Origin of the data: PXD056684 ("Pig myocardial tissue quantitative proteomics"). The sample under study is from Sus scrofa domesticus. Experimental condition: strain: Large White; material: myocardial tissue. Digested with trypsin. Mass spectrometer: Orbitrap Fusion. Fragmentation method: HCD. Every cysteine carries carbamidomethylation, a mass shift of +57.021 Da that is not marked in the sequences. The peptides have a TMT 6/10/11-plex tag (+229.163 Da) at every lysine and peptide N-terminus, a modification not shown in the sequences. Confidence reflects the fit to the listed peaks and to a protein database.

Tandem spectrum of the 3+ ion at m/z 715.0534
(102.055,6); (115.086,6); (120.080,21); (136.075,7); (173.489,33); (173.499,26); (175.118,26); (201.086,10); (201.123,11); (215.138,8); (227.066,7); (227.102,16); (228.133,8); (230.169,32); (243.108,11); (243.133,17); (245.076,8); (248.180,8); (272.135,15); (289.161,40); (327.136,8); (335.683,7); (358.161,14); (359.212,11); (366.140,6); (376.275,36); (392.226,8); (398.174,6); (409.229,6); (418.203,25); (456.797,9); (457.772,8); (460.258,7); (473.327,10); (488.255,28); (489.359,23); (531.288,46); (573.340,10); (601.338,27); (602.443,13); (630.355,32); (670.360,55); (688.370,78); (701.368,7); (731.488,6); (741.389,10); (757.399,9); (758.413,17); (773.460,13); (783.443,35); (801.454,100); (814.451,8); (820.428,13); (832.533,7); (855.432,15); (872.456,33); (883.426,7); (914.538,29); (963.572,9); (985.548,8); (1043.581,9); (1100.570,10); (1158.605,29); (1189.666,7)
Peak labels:
m/z 175.118: y1
m/z 289.161: y2
m/z 418.203: y3
m/z 531.288: y4
m/z 630.355: y5
m/z 758.413: y6
m/z 872.456: y7
m/z 985.548: y8
m/z 1100.570: y9
m/z 359.212: b1
m/z 488.255: b2
m/z 601.338: b3
m/z 688.370: b4
m/z 801.454: b5
m/z 914.538: b6
m/z 1043.581: b7
m/z 1158.605: b8
m/z 272.135: y2-NH3
m/z 741.389: y6-NH3
m/z 855.432: y7-NH3
m/z 670.360: b4-H2O
m/z 783.443: b5-H2O
m/z 460.258: a2
m/z 573.340: a3
m/z 773.460: a5
m/z 201.123: IS internal
m/z 215.138: EI-CO internal
m/z 227.066: ED-H2O internal
m/z 228.133: LN internal
m/z 243.108: NQ internal
m/z 243.133: EI internal
m/z 245.076: ED internal
m/z 358.161: LED internal
m/z 102.055: imm E
m/z 230.169: tag ion
Rank 1: EEISLLEDLNQVIENR (firm)
Chemical formula: C89[13C]4H156N23[15N]O33; Calculated mass: 2142.1371 Da; Intensity explained: 71%; Bond coverage: 15 of 15; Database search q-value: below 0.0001; Order not shown by the fragments: none